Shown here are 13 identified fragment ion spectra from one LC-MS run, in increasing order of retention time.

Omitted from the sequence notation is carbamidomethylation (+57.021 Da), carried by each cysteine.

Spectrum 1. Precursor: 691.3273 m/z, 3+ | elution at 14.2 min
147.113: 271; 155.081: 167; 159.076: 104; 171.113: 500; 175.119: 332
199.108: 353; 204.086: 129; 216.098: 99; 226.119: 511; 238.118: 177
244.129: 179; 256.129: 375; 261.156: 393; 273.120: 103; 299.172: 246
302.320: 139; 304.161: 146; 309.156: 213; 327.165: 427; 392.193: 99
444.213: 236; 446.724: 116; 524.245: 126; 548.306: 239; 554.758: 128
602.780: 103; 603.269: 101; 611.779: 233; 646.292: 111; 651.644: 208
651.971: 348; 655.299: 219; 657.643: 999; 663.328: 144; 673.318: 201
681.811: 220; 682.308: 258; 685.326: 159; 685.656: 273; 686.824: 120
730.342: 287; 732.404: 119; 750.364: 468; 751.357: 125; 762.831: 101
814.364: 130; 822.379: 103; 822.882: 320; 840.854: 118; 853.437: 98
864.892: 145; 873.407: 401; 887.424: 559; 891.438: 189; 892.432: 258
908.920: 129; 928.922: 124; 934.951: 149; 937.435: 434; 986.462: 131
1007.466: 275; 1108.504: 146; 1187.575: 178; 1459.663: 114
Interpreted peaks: {"y1": 147.11, "y2": 261.16, "y5": 548.31, "y6": 663.33, "y7": 750.36, "y8": 887.42, "y8 2+": 444.21, "y11": 1187.58, "y13 2+": 686.82, "y14": 1459.66, "y14 2+": 730.34, "y16 2+": 822.88, "y17 2+": 873.41, "y18 2+": 908.92, "y19 2+": 937.44, "y20 3+": 657.64, "b2": 199.11, "b3": 256.13, "b4": 327.17, "b16 2+": 762.83, "y2-NH3": 244.13, "y16-NH3 2+": 814.36, "y17-NH3 2+": 864.89, "y19-NH3 2+": 928.92, "b3-H2O": 238.12, "b4-H2O": 309.16, "b8-H2O": 682.31, "b18-H2O 2+": 840.85, "a2": 171.11, "a4": 299.17, "precursor-H2O 3+": 685.33, "precursor-NH3 3+": 685.66, "internal PG": 155.08, "internal TG": 159.08, "internal QS": 216.10, "internal PGA": 226.12, "internal GQS": 273.12}
Possible peptides:
1) TPGATGQSGQSNVHSDSSLNK (0.99)
Mods: none
Cleavages seen: 14 of 20

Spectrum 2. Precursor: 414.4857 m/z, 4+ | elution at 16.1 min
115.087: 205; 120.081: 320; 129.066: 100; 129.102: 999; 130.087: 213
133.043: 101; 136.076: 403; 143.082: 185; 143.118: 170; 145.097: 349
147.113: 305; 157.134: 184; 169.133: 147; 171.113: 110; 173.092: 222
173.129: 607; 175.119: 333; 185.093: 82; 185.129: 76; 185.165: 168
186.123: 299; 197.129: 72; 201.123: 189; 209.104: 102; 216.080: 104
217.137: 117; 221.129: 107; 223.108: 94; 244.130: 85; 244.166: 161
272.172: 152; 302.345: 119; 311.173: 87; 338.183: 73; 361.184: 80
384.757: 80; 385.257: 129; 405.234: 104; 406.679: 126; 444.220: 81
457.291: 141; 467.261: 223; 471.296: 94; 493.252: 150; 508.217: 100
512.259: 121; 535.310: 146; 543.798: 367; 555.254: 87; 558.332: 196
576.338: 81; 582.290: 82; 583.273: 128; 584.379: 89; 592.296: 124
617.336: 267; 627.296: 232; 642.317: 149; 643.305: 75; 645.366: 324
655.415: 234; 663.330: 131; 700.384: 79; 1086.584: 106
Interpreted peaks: {"y1": 175.12, "y2": 272.17, "y4": 457.29, "y5": 558.33, "y6": 645.37, "y11": 1086.58, "y11 2+": 543.80, "y15 2+": 700.38, "y15 3+": 467.26, "b2": 143.08, "a2": 115.09}
Possible peptides:
1) AAIGAGKPSGSISTGKPR (0.90)
Mods: none
Cleavages seen: 8 of 17

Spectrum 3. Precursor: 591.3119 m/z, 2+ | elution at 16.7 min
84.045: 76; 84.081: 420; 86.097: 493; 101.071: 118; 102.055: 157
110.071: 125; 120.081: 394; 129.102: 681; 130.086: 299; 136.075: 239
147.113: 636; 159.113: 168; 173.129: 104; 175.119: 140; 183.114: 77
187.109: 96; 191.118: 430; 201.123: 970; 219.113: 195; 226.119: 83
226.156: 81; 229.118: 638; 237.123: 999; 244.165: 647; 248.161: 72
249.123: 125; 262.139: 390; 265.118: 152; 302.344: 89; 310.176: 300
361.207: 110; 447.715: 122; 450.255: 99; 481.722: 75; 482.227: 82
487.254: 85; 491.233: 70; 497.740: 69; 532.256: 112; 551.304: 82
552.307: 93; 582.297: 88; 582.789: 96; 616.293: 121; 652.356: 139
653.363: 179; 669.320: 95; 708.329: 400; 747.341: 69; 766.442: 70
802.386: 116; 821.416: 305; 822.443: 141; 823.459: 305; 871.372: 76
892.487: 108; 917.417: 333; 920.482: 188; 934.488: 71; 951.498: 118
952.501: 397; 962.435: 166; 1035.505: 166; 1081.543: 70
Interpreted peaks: {"y1": 147.11, "y2": 262.14, "y3": 361.21, "b6": 708.33, "b7": 821.42, "b8": 920.48, "b9": 1035.51, "y1-H2O": 129.10, "y1-NH3": 130.09, "a8": 892.49, "immonium E-H2O": 84.05, "immonium K-NH3": 84.08, "immonium L/I": 86.10, "immonium E": 102.06, "immonium Y": 136.08}
Possible peptides:
1) RYASTEIVDK (0.90)
Mods: none
Cleavages seen: 4 of 9
Likely interfering peptide: AFGSAGHAGDYK [z=2] - b2 219.11, y2 310.18, y4 482.23, y7 747.34, b10 871.37, y10 962.44

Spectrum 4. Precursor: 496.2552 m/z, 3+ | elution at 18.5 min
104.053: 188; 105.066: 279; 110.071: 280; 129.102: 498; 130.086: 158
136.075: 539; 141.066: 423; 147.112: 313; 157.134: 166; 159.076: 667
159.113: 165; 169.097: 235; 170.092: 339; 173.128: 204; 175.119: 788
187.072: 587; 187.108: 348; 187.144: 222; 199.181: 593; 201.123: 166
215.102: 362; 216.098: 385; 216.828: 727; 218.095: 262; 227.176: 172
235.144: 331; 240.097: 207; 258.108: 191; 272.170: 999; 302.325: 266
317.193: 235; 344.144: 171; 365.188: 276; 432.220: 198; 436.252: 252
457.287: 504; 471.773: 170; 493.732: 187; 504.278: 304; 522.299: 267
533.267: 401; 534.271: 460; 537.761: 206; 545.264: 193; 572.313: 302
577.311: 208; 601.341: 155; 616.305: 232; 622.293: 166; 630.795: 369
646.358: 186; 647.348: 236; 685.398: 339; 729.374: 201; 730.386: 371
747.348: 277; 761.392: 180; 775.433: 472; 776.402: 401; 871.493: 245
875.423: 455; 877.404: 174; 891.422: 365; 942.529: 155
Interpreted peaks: {"y1": 147.11, "y5": 646.36, "y6": 761.39, "y8": 875.42, "y10 2+": 537.76, "y12 2+": 630.80, "b2": 227.18, "y1-H2O": 129.10, "y1-NH3": 130.09, "y9-NH3 2+": 493.73, "y12-NH3 2+": 622.29, "a2": 199.18}
Possible peptides:
1) LLADAQGGDDERVK (0.90)
Mods: none
Cleavages seen: 6 of 13
Likely interfering peptide: VDELTDAAR [z=2] - y1 175.12, b2 215.10, y3 317.19, b3 344.14, y4 432.22, y5 533.27

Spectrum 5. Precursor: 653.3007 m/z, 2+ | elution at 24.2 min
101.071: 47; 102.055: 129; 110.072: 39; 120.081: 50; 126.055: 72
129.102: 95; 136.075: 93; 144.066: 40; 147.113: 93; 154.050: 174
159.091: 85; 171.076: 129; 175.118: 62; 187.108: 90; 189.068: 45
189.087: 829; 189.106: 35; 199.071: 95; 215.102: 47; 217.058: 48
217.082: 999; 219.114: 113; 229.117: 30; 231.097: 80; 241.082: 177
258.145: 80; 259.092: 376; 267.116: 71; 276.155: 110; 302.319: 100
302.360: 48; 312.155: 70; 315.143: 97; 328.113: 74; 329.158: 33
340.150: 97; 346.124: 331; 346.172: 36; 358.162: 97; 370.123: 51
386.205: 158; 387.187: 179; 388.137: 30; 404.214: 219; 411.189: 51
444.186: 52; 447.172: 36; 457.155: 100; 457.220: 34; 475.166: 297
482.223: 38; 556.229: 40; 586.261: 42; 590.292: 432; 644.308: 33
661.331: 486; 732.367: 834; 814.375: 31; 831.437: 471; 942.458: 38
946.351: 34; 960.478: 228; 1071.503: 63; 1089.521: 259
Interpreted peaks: {"y1": 147.11, "y2": 276.16, "y3": 404.21, "y4": 590.29, "y5": 661.33, "y6": 732.37, "y7": 831.44, "y8": 960.48, "y9": 1089.52, "b2": 217.08, "b3": 346.12, "b4": 475.17, "y1-H2O": 129.10, "y2-H2O": 258.15, "y3-H2O": 386.21, "y3-NH3": 387.19, "y9-H2O": 1071.50, "b2-H2O": 199.07, "b3-H2O": 328.11, "b4-H2O": 457.16, "b5-H2O": 556.23, "a2": 189.09, "a4": 447.17, "internal EV": 229.12, "internal EE-CO": 231.10, "internal EE-H2O": 241.08, "internal EE": 259.09, "internal WQ": 315.14, "internal AAW": 329.16, "internal EEV-H2O": 340.15, "internal EEV": 358.16, "internal EEE-H2O": 370.12, "internal EEE": 388.14, "internal WQE": 444.19, "internal AAWQ": 457.22, "immonium Q": 101.07, "immonium E": 102.06, "immonium W": 159.09}
Possible peptides:
1) SEEEVAAWQEK (0.99)
Mods: none
Cleavages seen: 9 of 10

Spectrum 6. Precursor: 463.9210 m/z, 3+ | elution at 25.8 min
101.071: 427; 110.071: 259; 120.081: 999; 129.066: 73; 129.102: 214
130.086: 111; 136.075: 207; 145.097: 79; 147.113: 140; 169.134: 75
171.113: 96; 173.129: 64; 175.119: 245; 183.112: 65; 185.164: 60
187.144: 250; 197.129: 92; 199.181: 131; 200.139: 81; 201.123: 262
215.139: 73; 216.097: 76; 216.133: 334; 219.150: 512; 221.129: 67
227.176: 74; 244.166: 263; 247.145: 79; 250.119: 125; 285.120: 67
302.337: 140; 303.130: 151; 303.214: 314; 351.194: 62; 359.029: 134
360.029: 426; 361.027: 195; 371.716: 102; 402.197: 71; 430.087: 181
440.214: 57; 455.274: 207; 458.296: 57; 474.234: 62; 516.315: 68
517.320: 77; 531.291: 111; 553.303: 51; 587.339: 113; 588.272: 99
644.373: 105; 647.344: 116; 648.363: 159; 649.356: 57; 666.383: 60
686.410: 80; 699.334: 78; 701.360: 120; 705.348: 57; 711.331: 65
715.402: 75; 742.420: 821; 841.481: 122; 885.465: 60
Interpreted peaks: {"y1": 175.12, "y2": 303.21, "y6": 742.42, "y6 2+": 371.72, "y7": 841.48, "b2": 247.15, "a2": 219.15, "internal SSQ-H2O": 285.12, "internal SSQ": 303.13, "internal VSSQ": 402.20, "internal PNLD": 440.21, "immonium Q": 101.07, "immonium F": 120.08}
Possible peptides:
1) FVSSQVPNLDKR (0.90)
Mods: none
Cleavages seen: 5 of 11

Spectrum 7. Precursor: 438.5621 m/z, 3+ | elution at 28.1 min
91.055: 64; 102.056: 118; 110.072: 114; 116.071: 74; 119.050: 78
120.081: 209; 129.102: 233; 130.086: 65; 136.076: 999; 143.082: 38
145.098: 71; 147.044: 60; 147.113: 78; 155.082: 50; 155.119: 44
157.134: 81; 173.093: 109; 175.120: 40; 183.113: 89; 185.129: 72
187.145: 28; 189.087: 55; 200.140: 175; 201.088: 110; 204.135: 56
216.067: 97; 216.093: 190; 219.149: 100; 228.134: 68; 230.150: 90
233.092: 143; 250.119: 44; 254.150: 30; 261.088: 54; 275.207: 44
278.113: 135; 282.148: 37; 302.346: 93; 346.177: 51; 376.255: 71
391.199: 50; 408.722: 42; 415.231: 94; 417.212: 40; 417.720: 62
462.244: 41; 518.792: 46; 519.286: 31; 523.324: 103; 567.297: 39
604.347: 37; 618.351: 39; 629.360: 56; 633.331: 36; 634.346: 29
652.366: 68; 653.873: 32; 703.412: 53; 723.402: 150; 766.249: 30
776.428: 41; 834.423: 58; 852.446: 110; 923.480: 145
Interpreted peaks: {"y1": 147.11, "y2": 275.21, "y3": 376.26, "y4": 523.32, "y5": 652.37, "y6": 723.40, "y7": 852.45, "y8": 923.48, "y8 2+": 462.24, "y9 2+": 518.79, "b2": 278.11, "b3": 391.20, "y1-H2O": 129.10, "y1-NH3": 130.09, "y7-H2O 2+": 417.72, "y10-NH3 2+": 567.30, "b2-NH3": 261.09, "a2": 250.12, "internal LA-CO": 157.13, "internal AE-CO": 173.09, "internal LA": 185.13, "internal NL-CO": 200.14, "internal AE": 201.09, "internal NL": 228.13, "internal TK": 230.15, "immonium E": 102.06, "immonium F": 120.08, "immonium Y": 136.08}
Possible peptides:
1) YNLAEAEFTKK (0.99)
Mods: none
Cleavages seen: 9 of 10

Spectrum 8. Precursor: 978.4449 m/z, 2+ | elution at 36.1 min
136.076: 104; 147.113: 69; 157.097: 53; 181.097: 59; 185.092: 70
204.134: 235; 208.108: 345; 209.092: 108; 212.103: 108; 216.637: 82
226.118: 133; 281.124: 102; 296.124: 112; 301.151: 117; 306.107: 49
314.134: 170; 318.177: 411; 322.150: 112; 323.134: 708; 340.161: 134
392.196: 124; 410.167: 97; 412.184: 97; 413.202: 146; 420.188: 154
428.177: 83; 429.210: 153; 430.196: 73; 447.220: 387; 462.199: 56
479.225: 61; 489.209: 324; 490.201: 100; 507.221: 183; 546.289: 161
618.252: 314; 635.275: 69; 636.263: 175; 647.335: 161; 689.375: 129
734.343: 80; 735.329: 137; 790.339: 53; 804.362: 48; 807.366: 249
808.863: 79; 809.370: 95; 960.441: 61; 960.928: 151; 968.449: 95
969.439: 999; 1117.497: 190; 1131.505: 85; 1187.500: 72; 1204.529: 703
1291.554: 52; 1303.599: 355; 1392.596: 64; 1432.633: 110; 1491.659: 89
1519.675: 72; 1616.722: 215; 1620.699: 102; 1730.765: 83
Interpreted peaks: {"y1": 147.11, "y2": 204.13, "y3": 318.18, "y4": 447.22, "y5": 546.29, "y6": 647.34, "y7": 807.37, "y9": 1117.50, "y10": 1204.53, "y11": 1303.60, "y12": 1432.63, "y13": 1519.68, "y14": 1616.72, "y14 2+": 808.86, "y15": 1730.77, "b2": 226.12, "b3": 340.16, "y3-NH3": 301.15, "y4-H2O": 429.21, "y4-NH3": 430.20, "y7-NH3": 790.34, "y10-NH3": 1187.50, "b2-H2O": 208.11, "b2-NH3": 209.09, "b3-H2O": 322.15, "b3-NH3": 323.13, "b4-NH3": 420.19, "b5-NH3": 507.22, "b6-H2O": 635.28, "b6-NH3": 636.26, "b7-H2O": 734.34, "b7-NH3": 735.33, "b9-H2O": 968.45, "b10-H2O": 1131.51, "b12-H2O": 1392.60, "b13-H2O": 1491.66, "b14-H2O": 1620.70, "precursor-H2O 2+": 969.44, "internal PS-CO": 157.10, "internal PS": 185.09, "internal PN": 212.10, "internal PSE-H2O": 296.12, "internal PSE": 314.13, "internal PSEV": 413.20, "internal NPSE": 428.18, "immonium Y": 136.08, "y14 2+ 13C": 809.37}
Possible peptides:
1) QPNPSEVSFYCTVENGK (0.99)
Mods: only the fixed ones
Cleavages seen: 14 of 16

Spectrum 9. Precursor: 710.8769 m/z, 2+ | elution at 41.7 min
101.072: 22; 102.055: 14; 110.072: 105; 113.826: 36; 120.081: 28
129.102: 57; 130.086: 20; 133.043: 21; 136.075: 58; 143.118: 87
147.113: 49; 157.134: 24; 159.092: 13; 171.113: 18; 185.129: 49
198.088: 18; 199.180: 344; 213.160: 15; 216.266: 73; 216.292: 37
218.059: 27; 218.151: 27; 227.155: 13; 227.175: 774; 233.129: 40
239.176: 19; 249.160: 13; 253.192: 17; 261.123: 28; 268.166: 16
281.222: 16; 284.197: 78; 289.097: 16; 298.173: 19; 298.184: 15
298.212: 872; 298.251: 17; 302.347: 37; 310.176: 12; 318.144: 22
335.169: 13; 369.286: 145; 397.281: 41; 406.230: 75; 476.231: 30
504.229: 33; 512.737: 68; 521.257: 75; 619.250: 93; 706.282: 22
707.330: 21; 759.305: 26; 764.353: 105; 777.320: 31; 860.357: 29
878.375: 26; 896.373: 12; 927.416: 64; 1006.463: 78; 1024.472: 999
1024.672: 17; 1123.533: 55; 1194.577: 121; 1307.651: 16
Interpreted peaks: {"y1": 147.11, "y4": 406.23, "y5": 521.26, "y6": 707.33, "y7": 764.35, "y8": 927.42, "y9": 1024.47, "y9 2+": 512.74, "y10": 1123.53, "y11": 1194.58, "y12": 1307.65, "b2": 227.18, "b3": 298.21, "b4": 397.28, "y1-H2O": 129.10, "y1-NH3": 130.09, "y5-NH3": 504.23, "y9-H2O": 1006.46, "a2": 199.18, "a4": 369.29, "internal AV-CO": 143.12, "internal LA-CO": 157.13, "internal AV": 171.11, "internal LA": 185.13, "internal PY-CO": 233.13, "internal PY": 261.12, "internal AVP": 268.17, "internal LAV": 284.20, "internal PYG": 318.14, "internal PYGWD": 619.25, "internal PYGWDS": 706.28, "immonium Y": 136.08, "immonium W": 159.09}
Possible peptides:
1) ILAVPYGWDSATK (0.85)
2) LLAVPYGWDSATK (0.15)
Mods: none
Cleavages seen: 10 of 12

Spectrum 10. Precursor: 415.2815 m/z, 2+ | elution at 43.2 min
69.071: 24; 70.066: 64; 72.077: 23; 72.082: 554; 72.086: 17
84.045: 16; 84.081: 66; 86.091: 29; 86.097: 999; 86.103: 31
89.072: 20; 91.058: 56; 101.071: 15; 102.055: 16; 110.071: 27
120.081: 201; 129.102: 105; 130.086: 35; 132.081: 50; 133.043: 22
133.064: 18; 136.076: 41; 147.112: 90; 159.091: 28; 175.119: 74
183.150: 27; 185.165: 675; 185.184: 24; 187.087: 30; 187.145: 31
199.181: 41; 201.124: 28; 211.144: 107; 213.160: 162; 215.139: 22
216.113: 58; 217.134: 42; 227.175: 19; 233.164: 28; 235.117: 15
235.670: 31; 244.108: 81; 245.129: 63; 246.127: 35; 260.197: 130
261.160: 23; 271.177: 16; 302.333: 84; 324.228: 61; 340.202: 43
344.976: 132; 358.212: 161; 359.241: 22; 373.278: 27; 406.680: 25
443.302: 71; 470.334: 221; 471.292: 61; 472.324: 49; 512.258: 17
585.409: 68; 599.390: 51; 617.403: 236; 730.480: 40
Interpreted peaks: {"y1": 147.11, "y2": 260.20, "y3": 373.28, "y4": 470.33, "y4 2+": 235.67, "y5": 617.40, "y6": 730.48, "b2": 213.16, "y1-H2O": 129.10, "y1-NH3": 130.09, "a2": 185.17, "internal PL-CO": 183.15, "internal LI-CO": 199.18, "internal PL": 211.14, "internal FP-CO": 217.13, "internal LI": 227.18, "internal IF-CO": 233.16, "internal FP": 245.13, "internal IF": 261.16, "internal PLI": 324.23, "internal IFP": 358.21, "immonium P": 70.07, "immonium V": 72.08, "immonium K-NH3": 84.08, "immonium L/I": 86.10, "immonium F": 120.08}
Possible peptides:
1) VIFPLIK (0.99)
Mods: none
Cleavages seen: 6 of 6

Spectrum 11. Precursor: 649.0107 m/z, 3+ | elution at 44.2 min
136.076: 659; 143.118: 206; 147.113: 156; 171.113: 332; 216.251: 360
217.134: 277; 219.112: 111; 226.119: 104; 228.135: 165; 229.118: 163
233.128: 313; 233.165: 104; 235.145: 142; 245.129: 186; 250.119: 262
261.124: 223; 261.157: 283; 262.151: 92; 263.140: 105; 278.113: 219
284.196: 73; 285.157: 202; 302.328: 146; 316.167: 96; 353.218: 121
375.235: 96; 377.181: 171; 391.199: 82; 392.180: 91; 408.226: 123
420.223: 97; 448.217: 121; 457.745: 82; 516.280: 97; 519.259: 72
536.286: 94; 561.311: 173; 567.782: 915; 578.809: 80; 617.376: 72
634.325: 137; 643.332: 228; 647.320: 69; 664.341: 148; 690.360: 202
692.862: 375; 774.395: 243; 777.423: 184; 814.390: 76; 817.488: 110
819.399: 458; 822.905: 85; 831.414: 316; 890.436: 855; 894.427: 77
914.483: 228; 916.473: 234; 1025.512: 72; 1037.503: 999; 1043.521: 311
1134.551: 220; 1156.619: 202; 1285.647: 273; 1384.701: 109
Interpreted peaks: {"y1": 147.11, "y2": 261.16, "y3": 408.23, "y4": 536.29, "y5": 664.34, "y6": 777.42, "y7": 914.48, "y7 2+": 457.75, "y8": 1043.52, "y9": 1156.62, "y9 2+": 578.81, "y10": 1285.65, "y10 2+": 643.33, "y11": 1384.70, "y11 2+": 692.86, "y12 2+": 774.40, "y13 2+": 831.41, "y15 2+": 916.47, "b2": 171.11, "b3": 284.20, "b5": 561.31, "y3-NH3": 391.20, "y4-NH3": 519.26, "y5-NH3": 647.32, "y8-H2O": 1025.51, "y10-H2O 2+": 634.33, "y13-NH3 2+": 822.91, "a2": 143.12, "internal LN": 228.14, "internal VE": 229.12, "internal YV-CO": 235.15, "internal NY-CO": 250.12, "internal YV": 263.14, "internal NY": 278.11, "internal GLN": 285.16, "internal NYV": 377.18, "internal YVE": 392.18, "internal GLNY": 448.22, "immonium Y": 136.08}
Possible peptides:
1) LGLNYVEIEHLQQFNK (0.99)
Mods: none
Cleavages seen: 15 of 15
Likely interfering peptide: YPFAEEWLSR [z=2] - b2 261.12, y2 262.15, y3 375.24, y5 690.36, y6 819.40, y7 890.44, y8 1037.50, y9 1134.55

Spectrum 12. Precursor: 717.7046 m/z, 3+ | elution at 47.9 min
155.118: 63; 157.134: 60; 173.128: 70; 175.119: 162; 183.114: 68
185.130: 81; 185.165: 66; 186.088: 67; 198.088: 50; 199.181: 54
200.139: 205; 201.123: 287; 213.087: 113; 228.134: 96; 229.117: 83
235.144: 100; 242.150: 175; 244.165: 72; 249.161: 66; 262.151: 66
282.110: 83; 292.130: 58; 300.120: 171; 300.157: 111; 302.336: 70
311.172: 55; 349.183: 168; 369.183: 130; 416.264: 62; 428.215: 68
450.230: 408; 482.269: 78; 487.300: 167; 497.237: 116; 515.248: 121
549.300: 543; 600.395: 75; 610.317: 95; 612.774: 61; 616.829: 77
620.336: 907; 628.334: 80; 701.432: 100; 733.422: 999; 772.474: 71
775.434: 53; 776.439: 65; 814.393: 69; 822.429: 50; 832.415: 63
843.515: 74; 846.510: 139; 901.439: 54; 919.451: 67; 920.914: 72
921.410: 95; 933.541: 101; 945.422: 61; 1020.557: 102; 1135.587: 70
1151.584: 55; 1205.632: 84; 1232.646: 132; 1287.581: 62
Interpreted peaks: {"y1": 175.12, "y2": 262.15, "y3": 349.18, "y4": 450.23, "y5": 549.30, "y6": 620.34, "y7": 733.42, "y8": 846.51, "y9": 933.54, "y10": 1020.56, "y11": 1135.59, "y12": 1232.65, "y12 2+": 616.83, "b3": 300.16, "b4": 428.22, "b5": 515.25, "b6": 628.33, "b8": 832.42, "b9": 919.45, "b5-H2O": 497.24, "b6-H2O": 610.32, "b9-H2O": 901.44, "b13-H2O": 1287.58, "internal IA-CO": 157.13, "internal SI-CO": 173.13, "internal SI-H2O": 183.11, "internal IA": 185.13, "internal SI": 201.12, "internal PD": 213.09, "internal DI": 229.12, "internal IQ": 242.15, "internal SPD-H2O": 282.11, "internal GFS": 292.13, "internal SPD": 300.12}
Possible peptides:
1) ADIQSIGFSPDSSIIAVTSSR (0.99)
Mods: none
Cleavages seen: 17 of 20
Likely interfering peptide: HRDAGPVFNDDIQGTGCIAAATIAAGLR [z=4] - y4 416.26, y5 487.30, y7 701.43, y8 772.47

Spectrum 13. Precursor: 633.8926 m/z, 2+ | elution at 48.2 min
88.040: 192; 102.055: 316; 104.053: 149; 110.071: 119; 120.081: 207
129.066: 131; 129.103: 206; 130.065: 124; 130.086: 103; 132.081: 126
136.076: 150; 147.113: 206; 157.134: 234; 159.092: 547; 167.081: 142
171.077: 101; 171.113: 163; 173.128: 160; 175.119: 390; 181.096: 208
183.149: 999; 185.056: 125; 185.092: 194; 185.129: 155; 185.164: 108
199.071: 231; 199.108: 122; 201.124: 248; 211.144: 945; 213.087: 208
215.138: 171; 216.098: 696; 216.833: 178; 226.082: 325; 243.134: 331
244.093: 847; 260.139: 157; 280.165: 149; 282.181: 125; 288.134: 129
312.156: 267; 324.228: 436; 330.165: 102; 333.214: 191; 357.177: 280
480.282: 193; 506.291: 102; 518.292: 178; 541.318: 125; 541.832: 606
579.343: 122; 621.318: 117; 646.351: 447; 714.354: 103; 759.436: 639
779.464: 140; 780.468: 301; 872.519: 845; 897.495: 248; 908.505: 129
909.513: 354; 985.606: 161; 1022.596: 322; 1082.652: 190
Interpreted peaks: {"y1": 175.12, "y4": 518.29, "y5": 646.35, "y6": 759.44, "y7": 872.52, "y8": 985.61, "y9": 1082.65, "y9 2+": 541.83, "b2": 185.13, "b3": 282.18, "a2": 157.13, "internal PLL": 324.23, "immonium E": 102.06}
Possible peptides:
1) LAPLLIQEITR (0.99)
Mods: none
Cleavages seen: 7 of 10
Likely interfering peptide: NELESLVFSVK [z=2] - y1 147.11, b2 244.09, y3 333.21, b3 357.18, y4 480.28, y7 779.46, y8 908.51

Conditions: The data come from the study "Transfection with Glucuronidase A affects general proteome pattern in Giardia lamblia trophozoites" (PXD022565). Species: Giardia duodenalis assemblage B. The study tests how stable transfection with a plasmid expressing a foreign gene (E. coli glucuronidase A, GusA, with a puromycin resistance marker) changes the whole proteome of Giardia lamblia WBC6 trophozoites. Untransfected and GusA-transfected trophozoites were compared by label-free shotgun proteomics with three biological replicates each and three repeat injections. Trophozoite pellets lysed in 8 M urea, reduced, alkylated, acetone precipitated, trypsin digested; 500 ng injected in triplicate on EASY-nLC 1000 C18 60 min gradient, Q Exactive HF, top-15 data-dependent acquisition. Sample details: strain: WBC6; material: trophozoites; genotype: wild type (untransfected); medium: modified TYI-S-33. The sample was digested using trypsin. Which instrument and fragmentation? Q Exactive HF and HCD.